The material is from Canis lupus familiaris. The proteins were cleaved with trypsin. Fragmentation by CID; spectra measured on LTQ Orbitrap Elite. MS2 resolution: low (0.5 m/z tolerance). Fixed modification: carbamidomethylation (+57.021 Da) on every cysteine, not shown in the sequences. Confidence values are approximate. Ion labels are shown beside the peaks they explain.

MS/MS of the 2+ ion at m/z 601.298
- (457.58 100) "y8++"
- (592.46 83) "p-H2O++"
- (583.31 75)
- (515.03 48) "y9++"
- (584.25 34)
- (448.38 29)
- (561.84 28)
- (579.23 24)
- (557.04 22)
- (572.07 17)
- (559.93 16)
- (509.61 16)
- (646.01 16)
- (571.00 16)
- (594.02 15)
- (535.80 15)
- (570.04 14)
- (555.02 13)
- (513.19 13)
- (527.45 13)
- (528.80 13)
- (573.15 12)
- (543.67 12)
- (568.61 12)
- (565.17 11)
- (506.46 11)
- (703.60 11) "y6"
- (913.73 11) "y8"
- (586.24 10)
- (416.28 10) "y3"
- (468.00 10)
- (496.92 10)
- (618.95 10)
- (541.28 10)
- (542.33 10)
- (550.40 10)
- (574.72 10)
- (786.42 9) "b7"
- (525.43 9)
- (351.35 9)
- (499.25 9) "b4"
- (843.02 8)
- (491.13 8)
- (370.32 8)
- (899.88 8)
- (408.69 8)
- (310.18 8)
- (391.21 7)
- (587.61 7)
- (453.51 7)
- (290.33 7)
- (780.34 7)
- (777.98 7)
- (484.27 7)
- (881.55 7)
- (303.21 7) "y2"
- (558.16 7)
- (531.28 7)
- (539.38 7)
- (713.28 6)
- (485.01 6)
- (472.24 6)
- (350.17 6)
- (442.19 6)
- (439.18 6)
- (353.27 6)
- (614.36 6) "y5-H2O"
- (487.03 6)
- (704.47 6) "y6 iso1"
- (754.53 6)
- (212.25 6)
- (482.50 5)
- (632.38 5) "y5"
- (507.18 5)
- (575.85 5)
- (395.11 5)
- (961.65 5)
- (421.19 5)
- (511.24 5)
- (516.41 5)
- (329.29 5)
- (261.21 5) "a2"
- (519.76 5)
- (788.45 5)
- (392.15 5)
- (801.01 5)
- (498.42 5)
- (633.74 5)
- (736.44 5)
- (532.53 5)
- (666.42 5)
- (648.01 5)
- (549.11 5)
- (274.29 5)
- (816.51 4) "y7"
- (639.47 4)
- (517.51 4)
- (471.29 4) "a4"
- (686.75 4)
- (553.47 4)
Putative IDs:
1. (ac)-MDPLADTLQR, probability 99%
Modified residues: acetylation on the N-terminus; Calculated monoisotopic mass: 1200.5809 Da; Explained intensity: 27%; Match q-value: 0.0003; Protein: aldehyde dehydrogenase [NAD(P)(+)] (ALDH3B1, A0A8I3N6Z5); Protein's organism: Canis lupus; Order taken from the database: D6-T7, Q9-R10